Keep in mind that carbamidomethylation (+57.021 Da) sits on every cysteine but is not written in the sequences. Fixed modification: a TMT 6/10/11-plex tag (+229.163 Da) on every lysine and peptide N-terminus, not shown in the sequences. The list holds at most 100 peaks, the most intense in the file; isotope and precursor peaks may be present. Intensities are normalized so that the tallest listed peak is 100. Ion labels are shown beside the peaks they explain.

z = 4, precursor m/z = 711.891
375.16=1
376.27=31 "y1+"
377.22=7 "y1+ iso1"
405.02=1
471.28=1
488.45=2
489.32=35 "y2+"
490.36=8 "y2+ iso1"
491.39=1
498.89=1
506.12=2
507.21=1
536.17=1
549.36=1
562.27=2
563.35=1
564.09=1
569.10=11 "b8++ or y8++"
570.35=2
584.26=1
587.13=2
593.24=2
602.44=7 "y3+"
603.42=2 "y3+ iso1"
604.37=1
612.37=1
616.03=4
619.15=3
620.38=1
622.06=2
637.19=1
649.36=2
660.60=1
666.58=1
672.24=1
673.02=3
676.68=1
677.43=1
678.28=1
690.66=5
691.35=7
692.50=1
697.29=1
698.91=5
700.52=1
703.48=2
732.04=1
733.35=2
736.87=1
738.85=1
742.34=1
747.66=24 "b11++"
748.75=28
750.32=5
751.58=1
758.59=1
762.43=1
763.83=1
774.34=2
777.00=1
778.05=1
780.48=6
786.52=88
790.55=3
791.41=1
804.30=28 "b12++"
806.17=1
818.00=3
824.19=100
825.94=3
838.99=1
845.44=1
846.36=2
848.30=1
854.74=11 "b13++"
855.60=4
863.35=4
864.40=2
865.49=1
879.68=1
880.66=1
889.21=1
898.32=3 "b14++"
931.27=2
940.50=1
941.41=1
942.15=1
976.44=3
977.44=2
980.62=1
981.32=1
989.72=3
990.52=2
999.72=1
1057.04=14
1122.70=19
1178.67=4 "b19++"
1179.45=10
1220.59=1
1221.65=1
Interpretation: CIAVHPTQPFILTSSDDMLIK
Estimated probability: 99%
Modified residues: only the fixed ones
Formula: C122[13C]8H212N28[15N]2O36S2
Explained intensity: 30%
Backbone bonds with an ion: 7 of 20
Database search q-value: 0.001
From protein: Coatomer subunit beta' (COPB2, P35606)
Location: 104-124
Observed mass: 2843.535 Da

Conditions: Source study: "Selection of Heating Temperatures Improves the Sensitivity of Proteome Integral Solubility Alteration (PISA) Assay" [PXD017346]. Sample organism: Homo sapiens. Sample details: material: cell line lysate. Digestion of the proteins employed trypsin. MS/MS on Orbitrap Fusion, fragmentation by CID. Fragment tolerance: 0.5 m/z.